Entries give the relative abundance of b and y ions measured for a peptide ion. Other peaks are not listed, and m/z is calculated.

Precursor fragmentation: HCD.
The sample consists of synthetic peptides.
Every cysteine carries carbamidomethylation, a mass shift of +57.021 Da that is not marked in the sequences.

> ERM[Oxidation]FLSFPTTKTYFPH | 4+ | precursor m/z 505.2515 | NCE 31
(156.077, 0.490) (y1) / (217.097, 0.020) (b3^2) / (253.130, 0.470) (y2) / (286.151, 0.020) (b2) / (290.631, 0.030) (b4^2)
(347.173, 0.020) (b5^2) / (364.522, 0.220) (y9^3) / (390.689, 0.040) (b6^2) / (396.706, 0.030) (y6^2) / (400.198, 0.060) (y3)
(413.545, 0.020) (y10^3) / (433.186, 0.130) (b3) / (447.229, 0.040) (y7^2) / (480.250, 0.020) (y12^3) / (497.753, 0.120) (y8^2)
(546.280, 1.000) (y9^2) / (563.261, 0.090) (y4) / (580.255, 0.420) (b4) / (619.814, 0.090) (y10^2) / (663.330, 0.160) (y11^2)
(664.309, 0.110) (y5) / (693.339, 0.100) (b5) / (719.872, 0.010) (y12^2) / (780.371, 0.140) (b6) / (792.404, 0.060) (y6)
(793.406, 0.030) (y13^2) / (893.452, 0.080) (y7) / (927.439, 0.020) (b7) / (994.499, 0.040) (y8) / (1091.552, 0.060) (y9)

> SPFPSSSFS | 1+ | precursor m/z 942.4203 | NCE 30
(185.092, 0.190) (b2) / (332.160, 0.200) (b3) / (427.182, 0.050) (y4) / (429.213, 0.070) (b4) / (516.245, 0.060) (b5)
(611.267, 1.000) (y6) / (690.309, 0.050) (b7) / (758.336, 0.130) (y7) / (855.388, 0.050) (y8)

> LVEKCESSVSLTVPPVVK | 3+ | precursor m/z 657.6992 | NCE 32
(147.113, 0.030) (y1) / (173.128, 0.110) (y3^2) / (213.160, 0.110) (b2) / (246.181, 0.030) (y2) / (270.181, 0.020) (y5^2)
(342.202, 0.020) (b3) / (380.189, 0.010) (b6^2) / (442.302, 0.080) (y4) / (467.221, 0.010) (b8^2) / (470.297, 0.010) (b4)
(539.355, 1.000) (y5) / (560.271, 0.030) (b10^2) / (630.328, 0.010) (b5) / (638.424, 0.160) (y6) / (667.337, 0.020) (b12^2)
(739.471, 0.270) (y7) / (759.371, 0.030) (b6) / (846.403, 0.040) (b7) / (852.555, 0.070) (y8) / (933.435, 0.100) (b8)
(939.587, 0.120) (y9) / (1032.503, 0.050) (b9) / (1119.535, 0.030) (b10)

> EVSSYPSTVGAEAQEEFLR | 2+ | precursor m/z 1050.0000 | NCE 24
(175.119, 0.050) (y1) / (229.118, 0.050) (b2) / (288.203, 0.030) (y2) / (316.150, 0.030) (b3) / (403.182, 0.070) (b4)
(435.271, 0.040) (y3) / (564.314, 0.060) (y4) / (566.246, 0.150) (b5) / (663.298, 0.020) (b6) / (693.357, 0.060) (y5)
(750.330, 0.020) (b7) / (767.381, 0.570) (y14^2) / (821.415, 0.060) (y6) / (848.912, 0.150) (y15^2) / (851.378, 0.020) (b8)
(892.452, 0.150) (y7) / (935.945, 0.060) (y17^2) / (950.447, 0.040) (b9) / (1021.495, 0.130) (y8) / (1078.505, 0.020) (b11)
(1092.532, 0.090) (y9) / (1149.553, 0.670) (y10) / (1248.622, 0.170) (y11) / (1349.670, 0.070) (y12) / (1436.702, 0.070) (y13)
(1533.754, 1.000) (y14) / (1696.818, 0.040) (y15) / (1783.850, 0.010) (y16)

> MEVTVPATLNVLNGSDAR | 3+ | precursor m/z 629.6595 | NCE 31
(175.119, 0.288) (y1) / (181.095, 0.025) (y3^2) / (246.156, 0.850) (y2) / (261.090, 0.663) (b2) / (360.159, 0.225) (b3)
(448.215, 0.025) (y4) / (461.206, 0.162) (b4) / (505.237, 0.350) (y5) / (560.275, 0.262) (b5) / (619.279, 0.975) (y6)
(664.352, 0.238) (y13^2) / (713.886, 0.062) (y14^2) / (732.363, 1.000) (y7) / (829.412, 0.075) (b8) / (831.432, 0.175) (y8)
(945.475, 0.275) (y9) / (1056.539, 0.075) (b10) / (1058.559, 0.062) (y10) / (1159.607, 0.038) (y11) / (1230.644, 0.025) (y12)
(1327.696, 0.062) (y13)

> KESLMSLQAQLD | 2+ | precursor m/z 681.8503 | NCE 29
(134.045, 0.210) (y1) / (247.129, 1.000) (y2) / (258.145, 0.090) (b2) / (338.670, 0.020) (b6^2) / (345.177, 0.080) (b3)
(375.187, 0.140) (y3) / (395.212, 0.100) (b7^2) / (446.225, 0.100) (y4) / (458.261, 0.190) (b4) / (459.242, 0.300) (b8^2)
(494.760, 0.360) (b9^2) / (558.790, 0.140) (b10^2) / (574.283, 0.090) (y5) / (589.301, 0.480) (b5) / (615.332, 0.230) (b11^2)
(676.333, 0.320) (b6) / (687.367, 0.030) (y6) / (774.399, 0.020) (y7) / (789.417, 0.470) (b7) / (905.440, 0.020) (y8)
(917.476, 0.660) (b8) / (988.513, 0.440) (b9) / (1116.572, 0.800) (b10)

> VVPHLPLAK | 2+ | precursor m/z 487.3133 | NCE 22
(199.144, 0.070) (b2) / (388.245, 1.000) (y7^2) / (428.287, 0.010) (y4) / (437.779, 0.020) (y8^2) / (541.371, 0.020) (y5)
(678.430, 0.010) (y6) / (775.482, 0.190) (y7)

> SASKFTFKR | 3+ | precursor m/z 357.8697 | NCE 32
(159.076, 0.160) (b2) / (175.119, 0.700) (y1) / (276.169, 0.070) (y4^2) / (303.214, 0.170) (y2) / (349.703, 0.060) (y5^2)
(413.750, 0.090) (y6^2) / (450.282, 0.230) (y3) / (457.266, 0.140) (y7^2) / (492.785, 0.020) (y8^2) / (551.330, 0.540) (y4)
(698.398, 1.000) (y5) / (826.493, 0.040) (y6) / (913.525, 0.020) (y7)

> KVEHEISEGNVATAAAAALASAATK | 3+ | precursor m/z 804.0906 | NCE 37
(147.113, 0.150) (y1) / (228.171, 0.010) (b2) / (248.160, 0.300) (y2) / (312.161, 0.050) (b5^2) / (319.198, 0.260) (y3)
(357.213, 0.060) (b3) / (390.235, 0.290) (y4) / (412.219, 0.080) (b7^2) / (476.740, 0.090) (b8^2) / (477.267, 0.520) (y5)
(494.272, 0.140) (b4) / (505.251, 0.210) (b9^2) / (548.304, 0.600) (y6) / (562.273, 1.000) (b10^2) / (611.807, 0.530) (b11^2)
(623.315, 0.280) (b5) / (647.325, 0.270) (b12^2) / (661.388, 0.390) (y7) / (697.849, 0.140) (b13^2) / (732.425, 0.570) (y8)
(736.399, 0.390) (b6) / (768.886, 0.140) (b15^2) / (803.462, 0.550) (y9) / (823.431, 0.110) (b7) / (874.499, 0.510) (y10)
(894.479, 0.030) (y20^2) / (945.536, 0.450) (y11) / (952.473, 0.120) (b8) / (1009.495, 0.210) (b9) / (1016.573, 0.220) (y12)
(1117.621, 0.220) (y13) / (1123.538, 0.520) (b10) / (1188.658, 0.130) (y14) / (1222.606, 0.140) (b11) / (1293.643, 0.080) (b12)

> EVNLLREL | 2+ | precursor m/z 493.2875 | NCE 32
(132.102, 0.090) (y1) / (229.118, 0.090) (b2) / (343.161, 0.070) (b3) / (417.246, 0.420) (y3) / (530.330, 0.790) (y4)
(643.414, 0.320) (y5) / (725.430, 0.020) (b6) / (757.457, 1.000) (y6) / (854.473, 0.030) (b7) / (856.525, 0.030) (y7)